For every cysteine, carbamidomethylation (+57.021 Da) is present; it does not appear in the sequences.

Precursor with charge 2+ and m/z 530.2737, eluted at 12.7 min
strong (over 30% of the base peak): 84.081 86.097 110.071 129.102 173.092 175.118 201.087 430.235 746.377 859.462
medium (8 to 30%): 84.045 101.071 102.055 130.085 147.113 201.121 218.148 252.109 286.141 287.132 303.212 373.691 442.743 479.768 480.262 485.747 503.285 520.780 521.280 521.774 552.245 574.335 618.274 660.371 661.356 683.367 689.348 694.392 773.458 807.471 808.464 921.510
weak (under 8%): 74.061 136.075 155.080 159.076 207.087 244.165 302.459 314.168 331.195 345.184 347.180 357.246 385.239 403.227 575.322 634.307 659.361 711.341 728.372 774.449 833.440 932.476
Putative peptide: AELGDAAERK - 0.99
PTMs: none
Chemical formula: C43H74N14O17
Calculated monoisotopic mass: 1058.5356 Da
Precursor mass error: -2.6 ppm
Backbone bonds with an ion: 7 of 9
Measured neutral mass: 1058.533 Da
Labelled peaks: 84.045 [imm. E-H2O]; 84.081 [imm. K-NH3]; 86.097 [imm. L/I]; 102.055 [imm. E]; 129.102 [y1-H2O]; 130.085 [y1-NH3]; 147.113 [y1]; 173.092 [a2]; 201.087 [b2]; 286.141 [internal LGD]; 303.212 [y2]; 314.168 [b3]; 345.184 [y6 2+]; 373.691 [y7 2+]; 430.235 [y8 2+]; 485.747 [y9-H2O 2+]; 503.285 [y4]; 521.280 [precursor-H2O 2+]; 574.335 [y5]; 689.348 [y6]; 728.372 [y7-H2O]; 746.377 [y7]; 859.462 [y8]

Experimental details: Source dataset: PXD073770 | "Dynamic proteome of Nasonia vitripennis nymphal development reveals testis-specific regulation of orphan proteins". Organism: Nasonia vitripennis. Proteins were digested with trypsin. The experiment used Q Exactive HF as its mass spectrometer.